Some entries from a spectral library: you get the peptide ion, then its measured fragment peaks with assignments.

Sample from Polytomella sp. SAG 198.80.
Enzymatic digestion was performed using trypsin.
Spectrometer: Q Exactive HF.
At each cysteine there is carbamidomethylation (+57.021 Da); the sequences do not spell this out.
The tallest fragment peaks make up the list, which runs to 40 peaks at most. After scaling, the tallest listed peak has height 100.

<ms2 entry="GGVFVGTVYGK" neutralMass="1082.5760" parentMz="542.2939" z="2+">
<masses>120.081 129.102 136.076 147.113 199.180 201.123 204.134 214.118 219.149 227.176 274.187 296.197 314.207 361.192 367.197 398.201 416.213 429.257 466.264 470.215 473.274 526.288 544.307 586.338 606.320 624.334 650.396 657.393 684.405 688.327 699.412 719.450 723.402 741.426 749.463 770.477 777.387 854.505 857.508 870.464</masses>
<heights>15 15 10 7 19 8 18 9 11 9 9 10 14 11 30 11 60 11 7 7 7 7 31 10 7 61 9 24 7 10 9 13 47 30 8 9 8 42 100 33</heights>
<ion>"Imm-F" "y1-H2O" "Imm-Y" "y1" "" "" "y2" "b3" "" "" "" "" "" "" "y3" "" "" "" "y4" "" "" "" "" "" "y6-H2O" "y6" "" "" "" "" "" "" "y7" "" "" "" "" "" "" "y8"</ion>
</ms2>
Est. probability: 99%

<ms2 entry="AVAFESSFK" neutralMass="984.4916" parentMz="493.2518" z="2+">
<masses>120.081 129.102 136.076 143.118 171.113 175.119 231.113 294.181 379.207 388.230 391.233 453.222 468.242 477.206 502.265 510.208 511.287 535.297 540.239 597.289 606.331 611.277 654.328 658.359 660.368 682.337 693.361 719.368 726.313 744.355 750.407 761.448 773.449 783.432 797.373 815.393 818.428 828.432 889.471 964.506</masses>
<heights>18 11 10 20 10 21 11 8 26 12 18 18 24 14 9 9 9 34 34 26 8 19 8 8 8 27 32 9 15 42 27 12 16 7 10 100 12 19 13 38</heights>
<ion>"Imm-F" "y1-H2O" "" "a2" "b2" "" "" "y2" "" "" "" "" "y4" "" "" "" "" "" "" "y5" "" "" "" "" "" "" "" "" "" "y6" "" "" "" "" "" "y7" "" "" "" ""</ion>
</ms2>
Est. probability: 99%

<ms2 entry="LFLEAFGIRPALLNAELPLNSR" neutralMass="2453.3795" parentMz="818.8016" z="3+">
<masses>120.081 129.102 136.076 175.118 183.149 199.181 201.123 211.144 218.152 226.119 229.117 233.165 243.133 259.091 261.159 272.175 282.178 299.173 335.515 374.245 586.330 684.325 692.364 699.412 782.455 787.415 828.446 839.498 867.500 899.502 912.474 941.032 968.485 976.552 1013.521 1041.069 1092.451 1097.607</masses>
<heights>4 1 1 3 2 2 2 2 2 1 1 6 1 1 6 1 1 1 1 2 14 5 6 13 5 7 9 6 31 7 7 50 10 73 16 72 22 100</heights>
<ion>"Imm-F" "" "" "y1" "int(LP-CO)" "" "" "int(LP)" "" "" "" "a2" "int(LE)" "" "b2" "" "int(PAL)" "int(LNA)" "" "b3" "y5" "" "" "y6" "y14++" "" "y7" "" "y16++" "y8" "" "y17++" "" "y18++" "y9" "y19++" "" "y20++"</ion>
</ms2>
Est. probability: 99%

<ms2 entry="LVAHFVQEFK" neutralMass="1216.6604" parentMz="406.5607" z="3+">
<masses>110.072 120.081 129.102 130.086 147.113 185.165 199.180 209.103 235.107 242.186 260.197 275.207 289.162 294.181 308.172 349.715 356.171 360.198 388.290 398.211 416.211 429.257 455.241 467.742 503.258 507.267 526.309 544.311 551.357 552.792 559.347 616.379 618.297 631.290 650.354 657.393 662.228 797.417 811.407 934.462</masses>
<heights>10 19 22 7 14 10 6 12 47 8 6 14 14 20 10 14 12 18 17 7 13 7 8 39 11 13 9 14 90 10 14 7 9 7 30 11 8 100 7 19</heights>
<ion>"Imm-H" "Imm-F" "y1-H2O" "y1-NH3" "y1" "a2" "" "int(AH)" "" "" "" "" "" "y2" "int(VAH)" "" "int(AHF)" "" "" "" "" "" "int(VAHF)" "y7++" "y8++" "" "" "" "" "y9++" "" "" "" "" "y5" "" "" "y6" "" "y7"</ion>
</ms2>
Est. probability: 99%

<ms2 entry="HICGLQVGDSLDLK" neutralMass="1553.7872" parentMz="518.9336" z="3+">
<masses>110.071 129.102 136.075 175.118 223.154 249.159 251.149 260.195 274.186 299.060 316.148 375.223 468.199 470.181 488.197 553.288 567.292 575.336 581.284 598.311 635.309 651.307 655.828 664.307 681.349 690.361 697.303 709.339 740.358 747.384 764.349 766.353 822.403 846.451 877.435 879.434 936.452 957.482 1026.357 1123.404</masses>
<heights>6 8 7 7 10 6 14 15 13 13 6 11 70 8 8 36 9 30 76 27 8 11 20 6 10 18 11 66 10 100 64 29 15 45 15 8 43 9 8 33</heights>
<ion>"Imm-H" "y1-H2O" "" "" "a2" "" "b2" "y2" "" "" "int(DSL)" "y3" "b4" "" "" "a5" "" "y5" "b5" "" "" "" "" "" "a6" "y6" "" "b6" "" "y7" "" "" "" "y8" "" "" "" "y9-NH3" "" ""</ion>
</ms2>
Est. probability: 99%

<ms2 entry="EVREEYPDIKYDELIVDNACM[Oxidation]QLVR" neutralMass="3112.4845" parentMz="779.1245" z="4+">
<masses>643.301 649.318 662.362 758.393 762.400 769.352 806.362 822.389 829.424 833.877 859.431 876.415 881.411 890.417 893.430 932.457 943.473 946.961 949.486 974.474 1001.480 1007.471 1018.441 1054.003 1058.499 1065.450 1085.518 1100.557 1105.471 1113.508 1122.492 1131.523 1148.546 1157.554 1171.592 1200.543 1204.531 1221.555 1259.625 1460.673</masses>
<heights>14 12 12 30 10 18 47 36 12 12 12 19 9 22 14 16 19 11 28 18 14 17 99 9 31 13 100 14 9 12 31 87 29 16 9 31 12 10 21 14</heights>
<ion>"b5" "" "y5" "y6-CH4SO" "" "b12++" "b6" "y6" "y7-CH4SO" "b13++" "" "" "b14-H2O++" "b14++" "y7" "" "y8-CH4SO" "b15++" "" "" "" "y8" "b8" "b17++" "y9-CH4SO" "" "" "" "y9-NH3" "b9-H2O" "y9" "b9" "" "" "" "" "y10-NH3" "y10" "b10" ""</ion>
</ms2>
Est. probability: 99%